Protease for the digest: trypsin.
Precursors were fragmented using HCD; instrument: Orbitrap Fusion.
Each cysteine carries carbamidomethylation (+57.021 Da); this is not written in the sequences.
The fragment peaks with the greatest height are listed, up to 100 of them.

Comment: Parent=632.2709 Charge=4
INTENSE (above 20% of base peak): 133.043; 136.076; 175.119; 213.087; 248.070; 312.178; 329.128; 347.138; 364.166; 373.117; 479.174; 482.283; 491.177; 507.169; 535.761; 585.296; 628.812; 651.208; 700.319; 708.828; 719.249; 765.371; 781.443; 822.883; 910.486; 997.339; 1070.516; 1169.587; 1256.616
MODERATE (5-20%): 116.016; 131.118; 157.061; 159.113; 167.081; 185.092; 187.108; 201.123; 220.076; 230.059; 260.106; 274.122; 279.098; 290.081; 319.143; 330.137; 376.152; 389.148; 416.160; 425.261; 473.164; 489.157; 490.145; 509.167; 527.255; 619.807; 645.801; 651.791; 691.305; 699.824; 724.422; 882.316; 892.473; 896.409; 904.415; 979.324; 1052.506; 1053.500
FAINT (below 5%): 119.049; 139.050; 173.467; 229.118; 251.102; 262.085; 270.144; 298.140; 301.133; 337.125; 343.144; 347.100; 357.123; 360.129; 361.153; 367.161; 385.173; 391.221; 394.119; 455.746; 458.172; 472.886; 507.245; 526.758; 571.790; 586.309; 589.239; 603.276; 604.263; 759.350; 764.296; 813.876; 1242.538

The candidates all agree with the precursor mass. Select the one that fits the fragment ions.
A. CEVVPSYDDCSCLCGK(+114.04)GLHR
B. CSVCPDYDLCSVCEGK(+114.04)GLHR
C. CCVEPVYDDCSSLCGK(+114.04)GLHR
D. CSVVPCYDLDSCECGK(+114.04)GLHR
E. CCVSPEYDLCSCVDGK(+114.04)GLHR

The answer is CSVCPDYDLCSVCEGK(+114.04)GLHR, option B. The number of matched b and y ions is 9 for A, 27 for B, 7 for C, 11 for D and 8 for E.

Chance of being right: 0.99
Peak labels: 175.119 -> y1, 312.178 -> y2, 425.261 -> y3, 482.283 -> y4, 724.422 -> y5, 781.443 -> y6, 391.221 -> y6(2+), 910.486 -> y7, 455.746 -> y7(2+), 1070.516 -> y8, 535.761 -> y8(2+), 1169.587 -> y9, 585.296 -> y9(2+), 1256.616 -> y10, 628.812 -> y10(2+), 708.828 -> y11(2+), 472.886 -> y11(3+), 765.371 -> y12(2+), 822.883 -> y13(2+), 904.415 -> y14(2+), 603.276 -> y14(3+), 248.070 -> b2, 347.138 -> b3, 507.169 -> b4, 719.249 -> b6, 882.316 -> b7, 997.339 -> b8, 892.473 -> y7-H2O, 1052.506 -> y8-H2O, 526.758 -> y8-H2O(2+), 619.807 -> y10-H2O(2+), 699.824 -> y11-H2O(2+), 700.319 -> y11-NH3(2+), 813.876 -> y13-H2O(2+), 230.059 -> b2-H2O, 329.128 -> b3-H2O, 489.157 -> b4-H2O, 979.324 -> b8-H2O, 133.043 -> a1, 220.076 -> a2, 319.143 -> a3, 479.174 -> a4, 159.113 -> SV-CO internal, 185.092 -> PD-CO internal, 187.108 -> SV internal, 201.123 -> DL-CO internal, 213.087 -> PD internal, 229.118 -> DL internal, 251.102 -> DY-CO internal, 260.106 -> VC internal, 262.085 -> CE-CO internal, 274.122 -> LC internal, 279.098 -> DY internal, 290.081 -> CE internal, 343.144 -> LCS-H2O internal, 347.100 -> CEG internal, 361.153 -> LCS internal, 373.117 -> CPD internal, 376.152 -> PDY internal, 389.148 -> DLC internal, 491.177 -> PDYD internal, 589.239 -> CEGK(+114.04) internal, 604.263 -> PDYDL internal, 764.296 -> PDYDLC internal, 136.076 -> Y immonium